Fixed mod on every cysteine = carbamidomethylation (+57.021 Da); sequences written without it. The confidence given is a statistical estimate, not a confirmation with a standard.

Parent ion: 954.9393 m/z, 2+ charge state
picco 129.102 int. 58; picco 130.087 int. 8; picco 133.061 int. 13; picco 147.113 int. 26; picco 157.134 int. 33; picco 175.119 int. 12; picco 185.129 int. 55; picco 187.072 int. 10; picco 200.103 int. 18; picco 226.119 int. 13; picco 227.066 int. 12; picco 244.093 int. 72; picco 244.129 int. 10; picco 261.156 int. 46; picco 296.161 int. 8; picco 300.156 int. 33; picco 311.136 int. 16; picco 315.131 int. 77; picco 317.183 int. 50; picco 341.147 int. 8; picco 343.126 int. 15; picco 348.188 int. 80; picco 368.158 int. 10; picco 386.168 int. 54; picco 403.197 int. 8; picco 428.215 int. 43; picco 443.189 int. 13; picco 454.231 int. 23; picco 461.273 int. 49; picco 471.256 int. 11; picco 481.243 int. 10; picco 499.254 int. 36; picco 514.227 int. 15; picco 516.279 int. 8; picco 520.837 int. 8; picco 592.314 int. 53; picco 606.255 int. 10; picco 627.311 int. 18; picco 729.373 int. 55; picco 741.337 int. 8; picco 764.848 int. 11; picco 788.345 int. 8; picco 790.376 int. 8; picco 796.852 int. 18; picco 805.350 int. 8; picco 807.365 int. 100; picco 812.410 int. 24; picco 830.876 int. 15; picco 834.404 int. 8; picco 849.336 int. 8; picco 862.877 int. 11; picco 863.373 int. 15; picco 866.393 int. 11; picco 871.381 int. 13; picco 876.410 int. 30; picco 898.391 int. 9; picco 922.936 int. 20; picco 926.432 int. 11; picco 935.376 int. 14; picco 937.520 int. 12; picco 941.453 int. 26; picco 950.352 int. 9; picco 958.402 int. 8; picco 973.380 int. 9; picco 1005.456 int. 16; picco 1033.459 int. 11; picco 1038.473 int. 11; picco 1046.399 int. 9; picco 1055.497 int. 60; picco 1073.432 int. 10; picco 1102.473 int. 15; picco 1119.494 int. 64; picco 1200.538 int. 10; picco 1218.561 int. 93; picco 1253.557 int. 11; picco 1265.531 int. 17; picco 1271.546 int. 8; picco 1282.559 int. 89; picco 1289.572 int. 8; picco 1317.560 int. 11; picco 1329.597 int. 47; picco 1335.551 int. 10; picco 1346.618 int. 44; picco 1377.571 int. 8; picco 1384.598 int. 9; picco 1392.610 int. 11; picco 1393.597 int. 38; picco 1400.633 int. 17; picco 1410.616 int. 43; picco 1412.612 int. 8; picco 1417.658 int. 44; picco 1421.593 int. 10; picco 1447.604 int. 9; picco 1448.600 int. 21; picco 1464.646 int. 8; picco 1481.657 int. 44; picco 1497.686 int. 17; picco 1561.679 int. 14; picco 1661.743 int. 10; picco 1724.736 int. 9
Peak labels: 147.11: y1 +K | 261.16: y2 +N | 348.19: y3 +S | 461.27: y4 +L | 592.31: y5 +M | 729.37: y6 +H | 876.41: y7 +M[Oxidation] | 1005.46: y8 +Q[Deamidated] | 1119.49: y9 +N | 1282.56: y10 +Y | 1410.62: y11 +Q | 1481.66: y12 +A | 741.34: y12++ | 1724.74: y14 +DQ | 862.88: y14++ | 898.39: y15++ +A | 185.13: b2 +IA | 300.16: b3 +D | 428.22: b4 +Q | 499.25: b5 +A | 627.31: b6 +Q | 790.38: b7 +Y | 1033.46: b9 +NQ[Deamidated] | 1317.56: b11 +M[Oxidation]H | 1448.60: b12 +M | 1561.68: b13 +L | 129.10: y1-H2O | 130.09: y1-NH3 | 244.13: y2-NH3 | 812.41: y7-CH4SO | 941.45: y8-CH4SO | 1055.50: y9-CH4SO | 1102.47: y9-NH3 | 1218.56: y10-CH4SO | 1265.53: y10-NH3 | 1346.62: y11-CH4SO | 1392.61: y11-H2O | 1393.60: y11-NH3 | 1417.66: y12-CH4SO | 796.85: y13-NH3++ | 830.88: y14-CH4SO++ | 866.39: y15-CH4SO++ | 481.24: b5-H2O | 1253.56: b11-CH4SO | 1384.60: b12-CH4SO | 1497.69: b13-CH4SO | 157.13: a2 | 471.26: a5 | 1289.57: a11 | 922.94: parent-CH4SO++ | 187.07: int(AD) | 200.10: int(QA) | 244.09: int(DQ) | 315.13: int(ADQ) | 386.17: int(ADQA) | 443.19: int(DQAQ) | 863.37: y14++ iso1
Hits:
* IADQAQYNQ[Deamidated]M[Oxidation]HMLSNK (confidence 0.95)
Chemical formula: C79H125N23O28S2
Cleavages seen: 15 of 15
Measured neutral mass: 1907.864 Da
Residues the ladder does not order: none

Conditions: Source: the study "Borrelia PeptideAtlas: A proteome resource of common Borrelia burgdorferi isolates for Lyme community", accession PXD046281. Organism: Borreliella burgdorferi. The sample: run type: fraction series; strain: B31-5A4; extract: total proteome, high pH reversed-phase fractionation; fraction: fraction 14.